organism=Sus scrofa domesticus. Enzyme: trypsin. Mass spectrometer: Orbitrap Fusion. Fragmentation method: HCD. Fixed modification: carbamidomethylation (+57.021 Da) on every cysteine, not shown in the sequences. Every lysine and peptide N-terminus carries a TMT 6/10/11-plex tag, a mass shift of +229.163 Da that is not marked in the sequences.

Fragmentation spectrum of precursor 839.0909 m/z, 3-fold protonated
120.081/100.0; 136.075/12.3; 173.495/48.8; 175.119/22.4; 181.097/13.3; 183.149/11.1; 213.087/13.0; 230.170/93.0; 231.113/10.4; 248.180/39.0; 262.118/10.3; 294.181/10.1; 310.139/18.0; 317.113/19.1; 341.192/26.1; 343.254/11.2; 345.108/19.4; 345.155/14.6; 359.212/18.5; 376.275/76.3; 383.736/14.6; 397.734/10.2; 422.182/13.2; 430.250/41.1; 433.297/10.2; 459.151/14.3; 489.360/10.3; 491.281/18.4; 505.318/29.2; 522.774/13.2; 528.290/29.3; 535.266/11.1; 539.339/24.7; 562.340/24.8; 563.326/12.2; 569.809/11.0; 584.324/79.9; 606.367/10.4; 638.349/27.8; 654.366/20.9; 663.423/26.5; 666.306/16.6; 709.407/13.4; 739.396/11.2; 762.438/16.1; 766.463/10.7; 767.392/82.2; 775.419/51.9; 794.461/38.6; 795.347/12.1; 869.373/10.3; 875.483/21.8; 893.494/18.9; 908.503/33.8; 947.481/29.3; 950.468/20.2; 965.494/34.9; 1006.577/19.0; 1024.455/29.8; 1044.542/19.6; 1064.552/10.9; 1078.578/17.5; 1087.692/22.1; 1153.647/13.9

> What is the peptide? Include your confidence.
{"NFFEPTLLSNVTQEMLCSR": "very strong, 99%"}

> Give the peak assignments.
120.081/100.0 immonium F; 136.075/12.3 unknown; 173.495/48.8 unknown; 175.119/22.4 y1; 181.097/13.3 unknown; 183.149/11.1 unknown; 213.087/13.0 unknown; 230.170/93.0 tag ion; 231.113/10.4 unknown; 248.180/39.0 unknown; 262.118/10.3 unknown; 294.181/10.1 unknown; 310.139/18.0 unknown; 317.113/19.1 unknown; 341.192/26.1 unknown; 343.254/11.2 unknown; 345.108/19.4 unknown; 345.155/14.6 unknown; 359.212/18.5 unknown; 376.275/76.3 unknown; 383.736/14.6 unknown; 397.734/10.2 unknown; 422.182/13.2 y3; 430.250/41.1 unknown; 433.297/10.2 unknown; 459.151/14.3 unknown; 489.360/10.3 unknown; 491.281/18.4 b2; 505.318/29.2 unknown; 522.774/13.2 unknown; 528.290/29.3 unknown; 535.266/11.1 y4; 539.339/24.7 unknown; 562.340/24.8 unknown; 563.326/12.2 unknown; 569.809/11.0 unknown; 584.324/79.9 unknown; 606.367/10.4 unknown; 638.349/27.8 b3; 654.366/20.9 unknown; 663.423/26.5 unknown; 666.306/16.6 y5; 709.407/13.4 unknown; 739.396/11.2 a4; 762.438/16.1 unknown; 766.463/10.7 unknown; 767.392/82.2 b4; 775.419/51.9 unknown; 794.461/38.6 unknown; 795.347/12.1 y6; 869.373/10.3 unknown; 875.483/21.8 unknown; 893.494/18.9 unknown; 908.503/33.8 unknown; 947.481/29.3 b6-H2O; 950.468/20.2 unknown; 965.494/34.9 b6; 1006.577/19.0 unknown; 1024.455/29.8 y8; 1044.542/19.6 unknown; 1064.552/10.9 unknown; 1078.578/17.5 b7; 1087.692/22.1 unknown; 1153.647/13.9 unknown

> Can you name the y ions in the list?
y1, y3, y4, y5, y6 and y8.

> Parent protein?
Succinate-semialdehyde dehydrogenase (A0A8D1H8T6), residues 418 to 436; the same sequence is also encoded elsewhere (other genes: 15).

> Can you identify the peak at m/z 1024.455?
m/z 1024.455 corresponds to y8, i.e. the last 8 residues (TQEMLCSR), charge 1+.

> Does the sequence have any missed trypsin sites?
No, none.